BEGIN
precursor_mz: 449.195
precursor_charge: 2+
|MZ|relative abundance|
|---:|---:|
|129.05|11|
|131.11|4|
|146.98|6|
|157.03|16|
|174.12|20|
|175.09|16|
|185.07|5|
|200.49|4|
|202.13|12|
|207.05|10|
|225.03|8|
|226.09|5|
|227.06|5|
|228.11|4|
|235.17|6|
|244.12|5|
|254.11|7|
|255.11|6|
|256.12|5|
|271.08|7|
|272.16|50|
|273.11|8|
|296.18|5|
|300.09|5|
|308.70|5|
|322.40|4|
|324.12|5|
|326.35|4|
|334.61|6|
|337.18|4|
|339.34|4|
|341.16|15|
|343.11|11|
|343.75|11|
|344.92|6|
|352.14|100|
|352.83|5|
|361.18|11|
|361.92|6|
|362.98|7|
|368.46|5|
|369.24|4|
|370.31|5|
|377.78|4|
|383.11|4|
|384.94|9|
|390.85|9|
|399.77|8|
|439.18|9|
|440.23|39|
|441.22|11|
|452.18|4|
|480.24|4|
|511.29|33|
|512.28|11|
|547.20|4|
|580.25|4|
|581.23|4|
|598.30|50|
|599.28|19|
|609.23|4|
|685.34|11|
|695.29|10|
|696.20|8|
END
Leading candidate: NSSAVS(ph)PR
Reliability: 0.99
Chemical formula: C32H57N12O16P | Bond coverage: 3 of 7 | Taxon: Mus musculus | Neutral mass: 896.375 Da | Residues the ladder does not order: N1-S2, S3-V5, P7-R8
Annotation: {"157.03": "y1-H2O+", "174.12": "a2+", "185.07": "b2-NH3+", "202.13": "b2+", "271.08": "b3-H2O+", "272.16": "y2+", "341.16": "y3-H3PO4+", "343.11": "b4-NH3+ or y7-H3PO4++", "439.18": "y3+", "511.29": "y5-H3PO4+", "512.28": "y5-H3PO4+ isotope", "598.30": "y6-H3PO4+", "599.28": "y6-H3PO4+ isotope", "685.34": "y7-H3PO4+", "695.29": "a7+"}

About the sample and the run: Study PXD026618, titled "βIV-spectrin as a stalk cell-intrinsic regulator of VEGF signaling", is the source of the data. Sample species: Mus musculus. Sample details: material: endothelial cells; extract: phosphopeptide enrichment, TiO2. Spectra were acquired on Orbitrap Fusion Lumos. Fragment masses are of low resolution, good to about 0.5 m/z.